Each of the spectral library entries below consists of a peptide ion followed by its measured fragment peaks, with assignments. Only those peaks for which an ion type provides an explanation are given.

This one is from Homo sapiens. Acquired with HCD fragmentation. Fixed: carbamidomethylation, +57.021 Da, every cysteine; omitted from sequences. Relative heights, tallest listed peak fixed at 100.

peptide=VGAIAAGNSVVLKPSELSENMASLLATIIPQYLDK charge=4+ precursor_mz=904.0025
mass=104.054, height=12 imm. M
mass=129.103, height=20 a2+
mass=136.076, height=6 imm. Y
mass=147.114, height=6 y1+
mass=157.098, height=10 b2+
mass=157.134, height=6 internal AI-CO
mass=185.129, height=5 internal AI
mass=187.145, height=5 internal TI-CO
mass=215.140, height=6 internal TI
mass=226.119, height=13 internal PQ
mass=228.135, height=33 b3+
mass=242.150, height=7 internal GAI
mass=262.141, height=8 y2+
mass=313.188, height=8 internal KPS
mass=313.225, height=15 a4+
mass=341.219, height=9 b4+
mass=382.204, height=5 y6++
mass=389.182, height=9 internal PQY
mass=412.255, height=11 b5+
mass=427.222, height=5 internal PSEL
mass=483.293, height=6 b6+
mass=502.267, height=7 internal IPQY
mass=538.289, height=8 y4+
mass=617.292, height=7 internal PQYLD
mass=763.400, height=100 y6+
mass=840.462, height=5 b10+
mass=876.484, height=54 y7+
mass=939.526, height=7 b11+
mass=969.023, height=18 b20++
mass=989.571, height=17 y8+
mass=1034.542, height=7 b21++
mass=1052.599, height=7 b12+
mass=1070.059, height=6 b22++
mass=1090.618, height=31 y9+
mass=1104.576, height=17 b23-H2O++
mass=1113.575, height=7 b23++
mass=1143.647, height=9 y10-H2O+
mass=1144.630, height=5 y10-NH3+
mass=1161.646, height=36 y10+
mass=1274.743, height=10 y11+
Match confidence: 99%

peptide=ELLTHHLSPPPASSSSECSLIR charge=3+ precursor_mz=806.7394
mass=102.055, height=13 a1+
mass=110.071, height=47 imm. H
mass=167.117, height=13 internal PP-CO
mass=175.119, height=40 y1+
mass=195.113, height=15 internal PP
mass=215.138, height=33 a2+
mass=243.133, height=18 b2+
mass=363.201, height=20 internal PPPA
mass=457.247, height=30 b8-H2O++
mass=505.774, height=48 b9-H2O++
mass=514.777, height=37 b9++
mass=554.296, height=10 b10-H2O++
mass=563.305, height=17 b10++
mass=576.304, height=10 b5-H2O+
mass=647.304, height=23 y12++
mass=648.347, height=38 y5+
mass=686.830, height=12 y13-H2O++
mass=695.832, height=100 y13++
mass=713.373, height=15 b6-H2O+
mass=731.381, height=26 b6+
mass=744.358, height=68 y14++
mass=777.384, height=11 y6+
mass=844.458, height=14 b7+
mass=864.418, height=39 y7+
mass=913.484, height=53 b8-H2O+
mass=931.499, height=49 b8+
mass=951.452, height=27 y8+
mass=1038.486, height=30 y9+
mass=1125.517, height=51 y10+
mass=1196.546, height=20 y11+
mass=1293.607, height=73 y12+
mass=1390.656, height=18 y13+
Match confidence: 99%

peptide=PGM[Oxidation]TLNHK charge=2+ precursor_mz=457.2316
mass=110.072, height=41 imm. H
mass=127.087, height=10 a2+
mass=129.102, height=100 y1-H2O+
mass=130.086, height=44 y1-NH3+
mass=147.113, height=60 y1+
mass=155.082, height=42 b2+
mass=238.119, height=9 b3-CH4SO+
mass=266.161, height=21 y2-H2O+
mass=284.171, height=19 y2+
mass=302.117, height=31 b3+
mass=385.156, height=6 b4-H2O+
mass=398.215, height=19 y3+
mass=403.165, height=6 b4+
mass=425.233, height=40 parent-CH4SO++
mass=448.226, height=23 parent-H2O++
mass=498.238, height=8 b5-H2O+
mass=511.299, height=14 y4+
mass=594.334, height=8 y5-H2O+
mass=612.348, height=29 y5+
mass=613.270, height=7 b6-NH3+
mass=630.293, height=14 b6+
mass=695.387, height=11 y6-CH4SO+
mass=703.353, height=10 b7-CH4SO+
mass=752.407, height=26 y7-CH4SO+
mass=759.381, height=14 y6+
mass=767.347, height=15 b7+
mass=816.403, height=33 y7+
Match confidence: 99%

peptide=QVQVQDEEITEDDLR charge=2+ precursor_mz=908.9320
mass=101.071, height=39 a1+
mass=175.118, height=22 y1+
mass=200.139, height=72 a2+
mass=210.123, height=23 b2-H2O+
mass=211.107, height=25 b2-NH3+
mass=228.133, height=57 b2+
mass=288.202, height=79 y2+
mass=338.181, height=40 b3-H2O+
mass=339.165, height=100 b3-NH3+
mass=356.192, height=58 b3+
mass=403.228, height=23 y3+
mass=437.251, height=8 b4-H2O+
mass=438.233, height=17 b4-NH3+
mass=455.260, height=7 b4+
mass=502.175, height=5 internal QDEE
mass=518.260, height=6 y4+
mass=647.295, height=9 y5+
mass=748.343, height=64 y6+
mass=861.427, height=36 y7+
mass=899.919, height=41 parent-H2O++
mass=990.463, height=25 y8+
mass=1119.504, height=24 y9+
mass=1234.536, height=56 y10+
mass=1345.579, height=30 y11-NH3+
mass=1362.603, height=61 y11+
mass=1461.675, height=47 y12+
mass=1462.675, height=50 y12+ isotope
Match confidence: 99%

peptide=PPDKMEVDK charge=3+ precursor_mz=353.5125
mass=129.103, height=100 y1-H2O+
mass=130.087, height=53 y1-NH3+
mass=147.114, height=64 y1+
mass=185.093, height=32 internal PD-CO
mass=195.114, height=6 b2+
mass=213.089, height=34 internal PD
mass=233.096, height=4 internal ME-CO
mass=244.131, height=38 y2-H2O+
mass=245.115, height=15 y2-NH3+
mass=261.092, height=28 internal ME
mass=262.142, height=82 y2+
mass=310.141, height=16 b3+
mass=341.184, height=27 internal PDK
mass=360.162, height=6 internal MEV
mass=361.210, height=38 y3+
mass=375.170, height=4 internal DKM
mass=389.186, height=5 internal KME
mass=438.235, height=25 b4+
mass=475.189, height=5 internal MEVD
mass=481.239, height=70 y8++
mass=488.261, height=4 internal KMEV
mass=490.254, height=40 y4+
mass=601.267, height=22 internal PDKME
mass=603.282, height=23 y5-H2O+
mass=621.295, height=58 y5+
mass=700.334, height=6 internal PDKMEV
mass=731.378, height=4 y6-H2O+
mass=749.386, height=41 y6+
mass=846.408, height=6 y7-H2O+
mass=864.419, height=65 y7+
Match confidence: 99%

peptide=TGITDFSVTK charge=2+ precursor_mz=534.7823
mass=120.081, height=8 imm. F
mass=129.102, height=9 y1-H2O+
mass=130.086, height=3 y1-NH3+
mass=131.082, height=9 a2+
mass=143.118, height=6 internal GI-CO
mass=147.113, height=7 y1+
mass=159.076, height=23 b2+
mass=171.113, height=3 internal GI
mass=187.144, height=5 internal IT-CO
mass=189.087, height=5 internal TD-CO
mass=201.123, height=3 internal VT
mass=215.139, height=6 internal IT
mass=217.082, height=4 internal TD
mass=230.150, height=5 y2-H2O+
mass=235.107, height=3 internal FS
mass=248.160, height=21 y2+
mass=254.150, height=4 b3-H2O+
mass=272.160, height=13 b3+
mass=332.122, height=3 internal DFS-H2O
mass=347.229, height=6 y3+
mass=350.134, height=2 internal DFS
mass=355.196, height=3 b4-H2O+
mass=373.207, height=4 b4+
mass=434.260, height=10 y4+
mass=446.743, height=2 y8-H2O++
mass=451.181, height=4 internal TDFS
mass=475.254, height=4 y9-H2O++
mass=525.775, height=3 parent-H2O++
mass=581.329, height=23 y5+
mass=696.355, height=28 y6+
mass=779.394, height=5 y7-H2O+
mass=797.403, height=100 y7+
mass=910.485, height=14 y8+
mass=967.510, height=15 y9+
Match confidence: 99%